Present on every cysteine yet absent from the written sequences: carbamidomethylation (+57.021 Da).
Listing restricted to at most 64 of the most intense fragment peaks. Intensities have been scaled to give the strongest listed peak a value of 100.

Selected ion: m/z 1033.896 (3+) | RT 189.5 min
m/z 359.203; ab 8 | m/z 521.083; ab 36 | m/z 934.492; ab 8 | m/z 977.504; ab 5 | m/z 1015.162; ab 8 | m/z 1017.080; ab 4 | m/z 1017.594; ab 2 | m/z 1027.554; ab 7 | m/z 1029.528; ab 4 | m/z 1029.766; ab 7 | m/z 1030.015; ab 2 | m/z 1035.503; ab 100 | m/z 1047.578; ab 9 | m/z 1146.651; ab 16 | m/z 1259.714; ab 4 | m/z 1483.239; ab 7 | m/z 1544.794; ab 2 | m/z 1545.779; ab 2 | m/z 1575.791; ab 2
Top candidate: FTEFWVEKPKPADKHLVIYALLDSPR
Certainty: 90%
Other candidates: none in contention
Bond coverage: 7 of 25
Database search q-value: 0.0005
Source protein: Glucans biosynthesis protein G (opgG, Q88D03)
Location: 183-208
Order taken from the database: F1-K8, P9-D13, K14-H15, Y19-D23, S24-R26
Annotated peaks:
- 1146.651: y10
- 1047.578: y9
- 359.203: y3
- 934.492: y8
- 977.504: b16^2
- 1017.080: y18^2
- 1259.714: y11
- 1575.791: b13

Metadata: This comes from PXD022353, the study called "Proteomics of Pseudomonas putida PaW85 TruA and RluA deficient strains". In terms of species, the sample is from Pseudomonas putida KT2440. Sample details: strain: PaW85 (KT2440 isogenic); material: whole cells; genotype: wild type; medium: M9 glucose + casamino acids; time: mid-log phase. Peptides were produced with trypsin as the protease. MS/MS acquired on LTQ Orbitrap XL.